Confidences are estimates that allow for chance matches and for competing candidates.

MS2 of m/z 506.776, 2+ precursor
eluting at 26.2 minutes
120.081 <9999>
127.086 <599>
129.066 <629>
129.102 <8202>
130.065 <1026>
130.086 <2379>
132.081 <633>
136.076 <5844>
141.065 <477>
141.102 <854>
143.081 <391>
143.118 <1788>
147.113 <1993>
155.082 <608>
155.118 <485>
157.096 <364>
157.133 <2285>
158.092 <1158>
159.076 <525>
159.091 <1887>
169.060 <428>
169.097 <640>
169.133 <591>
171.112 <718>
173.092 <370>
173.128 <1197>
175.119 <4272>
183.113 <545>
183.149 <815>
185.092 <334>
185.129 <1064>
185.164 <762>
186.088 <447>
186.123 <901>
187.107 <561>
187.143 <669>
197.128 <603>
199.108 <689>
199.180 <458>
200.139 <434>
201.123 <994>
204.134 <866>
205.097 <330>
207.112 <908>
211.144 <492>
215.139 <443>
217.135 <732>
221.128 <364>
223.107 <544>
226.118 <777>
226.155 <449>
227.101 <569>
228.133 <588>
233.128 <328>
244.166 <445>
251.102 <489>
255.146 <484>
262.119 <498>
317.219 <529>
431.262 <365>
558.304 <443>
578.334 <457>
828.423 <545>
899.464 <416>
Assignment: IASYFNLGK (0.99)
Modified residues: none | Monoisotopic mass: 1011.5389 Da | Bonds covered: 7 of 8 | Measured neutral mass: 1011.537 Da | Order taken from the database: S3-Y4
Peak labels: 147.113: y1; 204.134: y2; 317.219: y3; 431.262: y4; 578.334: y5; 828.423: y7; 899.464: y8; 185.129: b2; 129.102: y1-H2O; 130.086: y1-NH3; 186.123: y2-H2O; 187.107: y2-NH3; 157.133: a2; 244.166: a3; 120.081: F immonium; 136.076: Y immonium

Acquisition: Recorded for this sample: organism: polyphosphate accumulating organism enrichment (Ca. Accumulibacter, Dechloromonas); material: extracellular polymeric substances of enrichment biomass; treatment: 13C-acetate labelling; medium: mineral medium with acetate and yeast extract; setting: anaerobic-aerobic sequencing batch reactor, end of aerobic phase; extract: alkaline EPS extraction (0.1 M NaOH, 80 °C). enzyme=trypsin. Instrument used: Q Exactive. Fragmentation used: HCD.